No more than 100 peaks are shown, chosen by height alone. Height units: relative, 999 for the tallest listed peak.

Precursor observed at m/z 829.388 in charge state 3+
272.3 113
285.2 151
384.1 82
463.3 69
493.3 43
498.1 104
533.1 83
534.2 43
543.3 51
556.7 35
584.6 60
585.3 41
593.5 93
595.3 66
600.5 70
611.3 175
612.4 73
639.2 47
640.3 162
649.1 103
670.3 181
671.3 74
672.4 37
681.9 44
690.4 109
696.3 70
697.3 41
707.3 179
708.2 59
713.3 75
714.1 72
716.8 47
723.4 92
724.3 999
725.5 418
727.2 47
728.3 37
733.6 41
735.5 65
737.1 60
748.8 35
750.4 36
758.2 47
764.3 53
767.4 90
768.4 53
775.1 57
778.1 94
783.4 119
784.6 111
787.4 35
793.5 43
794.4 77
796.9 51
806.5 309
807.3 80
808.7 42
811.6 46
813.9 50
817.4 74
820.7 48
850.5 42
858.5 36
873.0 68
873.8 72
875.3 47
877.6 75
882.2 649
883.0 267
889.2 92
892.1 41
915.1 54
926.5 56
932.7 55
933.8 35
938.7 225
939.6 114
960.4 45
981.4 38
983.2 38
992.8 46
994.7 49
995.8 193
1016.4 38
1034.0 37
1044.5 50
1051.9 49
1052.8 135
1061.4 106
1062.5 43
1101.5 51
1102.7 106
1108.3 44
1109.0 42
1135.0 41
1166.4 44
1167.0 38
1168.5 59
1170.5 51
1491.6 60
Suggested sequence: FHVNLLC[+47.9847]GEEQGADAALHFNPR
Reliability: fairly high, 90%
Modified residues: trioxidation on C7; Theoretical neutral mass: 2485.1445 Da; Cleavages seen: 14 of 21; Source protein: Galectin-7 (Lgals7, O54974); Location: 33-54; Organism: Mus musculus; Measured neutral mass: 2485.142 Da; Order taken from the database: F1-H2, G12-A16, F19-N20, P21-R22
What each peak is:
b6	724.3
y16++	882.2
b6 isotope	725.5
y15++	806.5
y17++	938.7
y5	670.3
b6-NH3	707.3
b5	611.3
b2	285.2
y6	783.4
y2	272.3
b9	1061.4
b4	498.1
y12++	649.1
y14++	778.1
y4	533.1
b3	384.1
y13++	713.3
y5 isotope	671.3
b5 isotope	612.4
b6-NH3 isotope	708.2
y11	1168.5
y20++	1101.5
y19++	1051.9
b7	875.3
b9 isotope	1062.5

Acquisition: Species of origin: Mus musculus. Conditions of this sample: treatment: pulsed SILAC heavy lysine diet. The peptides come from proteins digested with trypsin. Peptides were fragmented with CID. Fragment m/z values are accurate only to about 0.5.